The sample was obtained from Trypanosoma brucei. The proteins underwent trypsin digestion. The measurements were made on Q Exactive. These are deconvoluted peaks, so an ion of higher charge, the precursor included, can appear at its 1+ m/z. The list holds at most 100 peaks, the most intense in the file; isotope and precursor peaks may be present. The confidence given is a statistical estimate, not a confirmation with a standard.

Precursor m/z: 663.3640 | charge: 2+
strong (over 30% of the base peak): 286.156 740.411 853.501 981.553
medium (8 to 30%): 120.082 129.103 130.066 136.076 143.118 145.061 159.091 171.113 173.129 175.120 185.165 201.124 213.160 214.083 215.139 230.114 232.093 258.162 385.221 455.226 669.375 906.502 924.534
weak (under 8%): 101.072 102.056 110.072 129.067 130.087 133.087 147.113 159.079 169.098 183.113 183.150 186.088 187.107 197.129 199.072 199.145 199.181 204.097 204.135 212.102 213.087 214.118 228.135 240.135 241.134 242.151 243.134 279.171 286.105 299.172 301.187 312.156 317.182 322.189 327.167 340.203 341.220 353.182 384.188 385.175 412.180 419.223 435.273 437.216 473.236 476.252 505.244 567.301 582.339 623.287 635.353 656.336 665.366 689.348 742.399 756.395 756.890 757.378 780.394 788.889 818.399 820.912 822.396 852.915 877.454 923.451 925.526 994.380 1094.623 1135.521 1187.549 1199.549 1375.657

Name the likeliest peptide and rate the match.
SGSLGALASFLFR (confidence 99%)

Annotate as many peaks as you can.
101.072 int(GA-CO)
120.082 F immonium
129.067 int(GA)
143.118 int(LG-CO)
145.061 b2
171.113 int(LG)
173.129 int(SL-CO)
175.120 y1
183.113 int(SL-H2O)
201.124 int(SL)
204.097 a3
214.083 b3-H2O
232.093 b3
242.151 int(LGA)
322.189 y2
327.167 b4-H2O
384.188 b5-H2O
435.273 y3
455.226 b6-H2O
473.236 b6
582.339 y4
669.375 y5
740.411 y6
853.501 y7
924.534 y8
981.553 y9

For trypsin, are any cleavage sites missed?
There are none.

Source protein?
Sec16 Sec23-binding domain-containing protein (Tb03.28C22.610, Q57WC1), residues 1290 to 1302.

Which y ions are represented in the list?
y1, y2, y3, y4, y5, y6, y7, y8 and y9.